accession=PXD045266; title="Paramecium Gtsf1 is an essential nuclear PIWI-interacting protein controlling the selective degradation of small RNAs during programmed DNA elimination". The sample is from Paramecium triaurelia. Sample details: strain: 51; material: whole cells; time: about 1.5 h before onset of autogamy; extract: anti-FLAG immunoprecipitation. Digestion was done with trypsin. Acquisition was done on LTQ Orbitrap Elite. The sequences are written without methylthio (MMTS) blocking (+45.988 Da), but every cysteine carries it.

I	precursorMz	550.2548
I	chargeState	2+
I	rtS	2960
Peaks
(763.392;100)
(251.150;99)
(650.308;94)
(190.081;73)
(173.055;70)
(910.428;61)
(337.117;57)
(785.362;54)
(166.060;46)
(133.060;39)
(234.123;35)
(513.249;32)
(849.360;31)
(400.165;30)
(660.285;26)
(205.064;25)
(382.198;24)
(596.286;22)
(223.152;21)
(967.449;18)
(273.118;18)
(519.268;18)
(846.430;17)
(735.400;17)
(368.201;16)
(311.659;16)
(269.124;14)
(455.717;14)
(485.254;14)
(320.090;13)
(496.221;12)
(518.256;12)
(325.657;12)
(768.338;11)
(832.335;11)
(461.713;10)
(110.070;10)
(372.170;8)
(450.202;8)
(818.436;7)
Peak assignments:
| m/z | ion |
|---|---|
| 763.39 | b7+ |
| 251.15 | b2+ |
| 650.31 | b6+ |
| 190.08 | y2+ |
| 173.06 | y2-NH3+ |
| 910.43 | b8+ |
| 337.12 | y3+ |
| 785.36 | y8-CH4SO+ |
| 133.06 | y1+ |
| 513.25 | internal-PGNML |
| 849.36 | y8+ |
| 400.17 | internal-PGNM |
| 660.29 | internal-PGNMLM[+15.9949] |
| 205.06 | internal-M[+15.9949]G |
| 382.20 | b7++ |
| 223.15 | a2+ |
| 967.45 | b9+ |
| 273.12 | y3-CH4SO+ |
| 519.27 | b5+ |
| 846.43 | b8-CH4SO+ |
| 735.40 | a7+ |
| 269.12 | internal-PGN |
| 455.72 | b8++ |
| 320.09 | y3-NH3+ |
| 518.26 | precursor-CH4SO++ |
| 325.66 | b6++ |
| 832.34 | y8-NH3+ |
| 110.07 | immonium H |
| 450.20 | y4+ |
Call: IHPGNMLM[+15.9949]GN, probability 99%
PTMs: oxidation on M8
Formula: C45H74N14O14S2
Theoretical neutral mass: 1098.4950 Da
Explained intensity: 84%
Cleavages seen: 6 of 9
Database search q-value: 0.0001
Specificity: one end was not made by the enzyme
Order taken from the database: I1-H2, P3-N5